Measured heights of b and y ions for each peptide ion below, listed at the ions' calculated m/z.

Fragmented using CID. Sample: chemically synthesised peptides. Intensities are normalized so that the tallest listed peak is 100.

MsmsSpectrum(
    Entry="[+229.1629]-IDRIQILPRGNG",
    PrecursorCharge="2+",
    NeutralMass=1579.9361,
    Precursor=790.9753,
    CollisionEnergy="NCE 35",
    m_z=[1391.868,1334.847,1238.696,1178.746,1123.669,1081.693,968.609,967.568,855.525,854.484,753.459,727.466,726.426,696.438,667.927,619.852,614.382,613.342,589.877,562.338,541.350,500.258,484.808,458.281,403.205,343.254],
    y=[2,3,2,3,16,26,14,13,8,6,100,8,11,77,24,4,11,8,9,74,9,13,2,26,1,13],
    assignment=["b(10)+","b(9)+","y(11)+","b(8)+","y(10)+","b(7)+","b(6)+","y(9)+","b(5)+","y(8)+","b(11)++","b(4)+","y(7)+","b(10)++","b(9)++","y(11)++","b(3)+","y(6)+","b(8)++","y(10)++","b(7)++","y(5)+","b(6)++","b(2)+","y(4)+","b(1)+"]
)

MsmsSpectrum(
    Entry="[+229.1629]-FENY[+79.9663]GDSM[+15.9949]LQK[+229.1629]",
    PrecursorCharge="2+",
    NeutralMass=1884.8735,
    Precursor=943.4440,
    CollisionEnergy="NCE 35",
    m_z=[1510.612,1382.554,1380.607,1269.470,1266.564,1122.434,1035.402,1023.534,966.513,920.375,863.354,851.486,764.454,620.324,617.418,506.281,504.334,377.239,376.276],
    y=[12,5,8,2,5,3,100,5,2,6,15,59,2,7,11,18,7,12,16],
    assignment=["b(10)+","b(9)+","y(9)+","b(8)+","y(8)+","b(7)+","b(6)+","y(7)+","y(6)+","b(5)+","b(4)+","y(5)+","y(4)+","b(3)+","y(3)+","b(2)+","y(2)+","b(1)+","y(1)+"]
)

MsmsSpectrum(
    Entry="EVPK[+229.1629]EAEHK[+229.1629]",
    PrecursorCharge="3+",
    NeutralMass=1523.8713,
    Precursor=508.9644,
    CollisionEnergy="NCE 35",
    m_z=[1012.551,842.457,812.472,713.414,698.422,683.429,648.887,642.377,600.361,575.309,513.335,442.258,421.732,376.276,357.211,321.692,257.171,229.118],
    y=[15,8,15,23,8,23,92,46,15,62,46,38,23,92,46,23,100,8],
    assignment=["b(7)+","y(5)+","b(5)+","y(4)+","y(8)++","b(4)+","y(7)++","y(3)+","y(6)++","b(8)++","y(2)+","b(6)++","y(5)++","y(1)+","y(4)++","y(3)++","y(2)++","b(2)+"]
)

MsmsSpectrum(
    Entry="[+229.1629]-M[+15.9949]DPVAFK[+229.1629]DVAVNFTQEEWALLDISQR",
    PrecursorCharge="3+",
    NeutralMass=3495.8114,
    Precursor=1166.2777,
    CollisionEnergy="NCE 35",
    m_z=[1948.976,1849.908,1735.865,1661.857,1647.918,1588.797,1560.814,1554.312,1548.850,1503.300,1497.770,1487.749,1477.812,1454.774,1440.256,1405.240,1383.714,1378.744,1369.721,1359.690,1327.172,1296.187,1291.654,1230.648,1198.614,1134.093,1117.558,1101.605,1069.571,1060.045,1005.542,974.992,955.018,915.526,906.459,881.484,844.489,824.463,774.928,759.391,739.410,731.405,689.876,618.321,551.306,503.294,492.233,390.210],
    y=[3,10,5,4,1,10,8,7,1,100,30,7,1,2,12,2,9,2,3,4,11,6,10,8,9,16,2,15,2,2,3,1,6,9,1,5,9,7,7,2,3,6,13,6,1,13,9,4],
    assignment=["y(16)+","y(15)+","y(14)+","b(25)++","b(11)+","y(13)+","y(25)++","b(23)++","b(10)+","y(24)++","b(22)++","y(12)+","b(9)+","y(23)++","b(21)++","y(22)++","b(20)++","b(8)+","y(21)++","y(11)+","b(19)++","y(20)++","b(18)++","y(10)+","b(17)++","b(16)++","y(19)++","y(9)+","b(15)++","y(18)++","b(14)++","y(16)++","b(13)++","y(8)+","b(6)+","b(12)++","y(7)+","b(11)++","b(10)++","b(5)+","b(9)++","y(6)+","b(8)++","y(5)+","y(9)++","y(4)+","b(2)+","y(3)+"]
)